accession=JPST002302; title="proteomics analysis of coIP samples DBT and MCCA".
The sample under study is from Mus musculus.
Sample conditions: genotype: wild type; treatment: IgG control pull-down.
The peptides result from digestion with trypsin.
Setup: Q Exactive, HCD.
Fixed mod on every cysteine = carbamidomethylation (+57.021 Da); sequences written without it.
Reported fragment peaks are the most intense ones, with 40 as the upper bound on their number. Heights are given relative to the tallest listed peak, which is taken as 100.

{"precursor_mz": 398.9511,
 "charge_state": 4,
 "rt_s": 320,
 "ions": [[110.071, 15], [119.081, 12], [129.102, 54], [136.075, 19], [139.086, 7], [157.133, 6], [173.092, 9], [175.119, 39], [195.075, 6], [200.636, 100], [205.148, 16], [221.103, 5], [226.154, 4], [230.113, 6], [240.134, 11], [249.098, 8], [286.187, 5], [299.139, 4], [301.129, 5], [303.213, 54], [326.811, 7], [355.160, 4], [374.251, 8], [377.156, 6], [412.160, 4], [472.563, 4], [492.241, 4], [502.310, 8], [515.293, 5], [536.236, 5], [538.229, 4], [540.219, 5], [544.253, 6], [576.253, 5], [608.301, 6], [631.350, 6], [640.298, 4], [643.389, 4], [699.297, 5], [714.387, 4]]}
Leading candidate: TQQHYYEKDPKR
Confidence: 99%
Formula: C70H105N21O22 | Calculated mass: 1591.7743 Da | Bonds covered: 6 of 11 | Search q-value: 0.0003 | Order taken from the database: T1-Q2, Q3-E7
Ions assigned:
110.071	immonium H
136.075	immonium Y
175.119	y1
200.636	y3^2
226.154	internal-PK
230.113	b2
286.187	y2-17
301.129	internal-HY
303.213	y2
515.293	y4
536.236	internal-YEKD
643.389	y5